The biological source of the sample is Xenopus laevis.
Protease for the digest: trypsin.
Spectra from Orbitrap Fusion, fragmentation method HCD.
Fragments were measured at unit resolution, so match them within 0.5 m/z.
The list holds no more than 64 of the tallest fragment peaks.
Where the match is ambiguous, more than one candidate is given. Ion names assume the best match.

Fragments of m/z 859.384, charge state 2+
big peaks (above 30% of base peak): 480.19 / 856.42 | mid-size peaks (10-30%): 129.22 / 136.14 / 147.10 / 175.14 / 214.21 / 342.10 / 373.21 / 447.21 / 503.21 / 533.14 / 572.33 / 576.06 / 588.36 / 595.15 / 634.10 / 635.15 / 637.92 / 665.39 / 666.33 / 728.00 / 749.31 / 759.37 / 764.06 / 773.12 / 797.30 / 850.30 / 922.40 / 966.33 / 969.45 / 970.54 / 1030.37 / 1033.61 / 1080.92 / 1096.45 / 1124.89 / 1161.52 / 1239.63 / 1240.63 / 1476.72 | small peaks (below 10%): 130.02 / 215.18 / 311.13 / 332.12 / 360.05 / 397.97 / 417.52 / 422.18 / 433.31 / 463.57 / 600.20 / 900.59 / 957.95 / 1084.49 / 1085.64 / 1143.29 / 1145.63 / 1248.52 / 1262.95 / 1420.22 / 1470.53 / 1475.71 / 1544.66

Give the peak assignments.
147.10 -> y1 +K, 759.37 -> y6, 856.42 -> y7 +P, 969.45 -> y8 +L, 1084.49 -> y9 +D, 1544.66 -> y13, 533.14 -> b4, 634.10 -> b5 +T, 749.31 -> b6 +D, 1470.53 -> b12, 360.05 -> y3-NH3, 850.30 -> precursor-H2O^2

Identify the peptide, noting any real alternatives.
* [Acetyl]-MEDDTDLPPERETK, 0.99

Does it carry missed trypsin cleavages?
Missed cleavages: 1; C-terminal to R11.

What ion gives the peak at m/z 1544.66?
m/z 1544.66: y13, the last 13 residues (EDDTDLPPERETK), charge 1+.

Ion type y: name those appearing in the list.
y1, y6, y7, y8, y9 and y13.